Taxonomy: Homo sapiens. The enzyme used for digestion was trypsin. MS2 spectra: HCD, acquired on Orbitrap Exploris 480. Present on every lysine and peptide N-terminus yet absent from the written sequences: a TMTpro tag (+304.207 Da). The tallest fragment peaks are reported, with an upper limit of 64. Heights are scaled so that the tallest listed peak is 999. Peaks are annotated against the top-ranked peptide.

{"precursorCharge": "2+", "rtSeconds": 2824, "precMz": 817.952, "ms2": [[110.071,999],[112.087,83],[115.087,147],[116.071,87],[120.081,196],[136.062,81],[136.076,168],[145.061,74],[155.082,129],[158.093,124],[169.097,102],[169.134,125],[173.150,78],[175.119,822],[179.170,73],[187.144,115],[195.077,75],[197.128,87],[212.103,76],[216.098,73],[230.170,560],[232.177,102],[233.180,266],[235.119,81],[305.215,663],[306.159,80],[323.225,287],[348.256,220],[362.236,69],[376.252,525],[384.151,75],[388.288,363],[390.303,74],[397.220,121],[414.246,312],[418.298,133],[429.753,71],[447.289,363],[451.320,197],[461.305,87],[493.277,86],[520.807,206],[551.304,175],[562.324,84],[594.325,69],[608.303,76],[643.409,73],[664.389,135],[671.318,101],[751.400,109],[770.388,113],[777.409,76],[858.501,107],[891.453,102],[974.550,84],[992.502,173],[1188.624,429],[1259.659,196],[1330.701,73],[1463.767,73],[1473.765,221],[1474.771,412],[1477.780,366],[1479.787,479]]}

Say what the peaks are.
175.12 y1; 305.22 whole tag; 376.25 b1; 1188.62 y12; 447.29 b2; 348.26 a1; 1259.66 y13; 992.50 y10; 158.09 y1-NH3; 858.50 b7; 891.45 y9; 112.09 imm. R-NH3; 306.16 y2; 777.41 y7; 216.10 int. TGG; 643.41 b4

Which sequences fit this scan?
AAPVTGGMGAVLMR [confident, 99%]

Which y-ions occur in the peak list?
y1, y2, y7, y9, y10, y12 and y13.

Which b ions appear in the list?
b1, b2, b4 and b7.

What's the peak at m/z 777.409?
m/z 777.409, ion y7, the last 7 residues (MGAVLMR), charge 1+.

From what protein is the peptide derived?
Protein SON (SON, P18583), residues 2301 to 2314.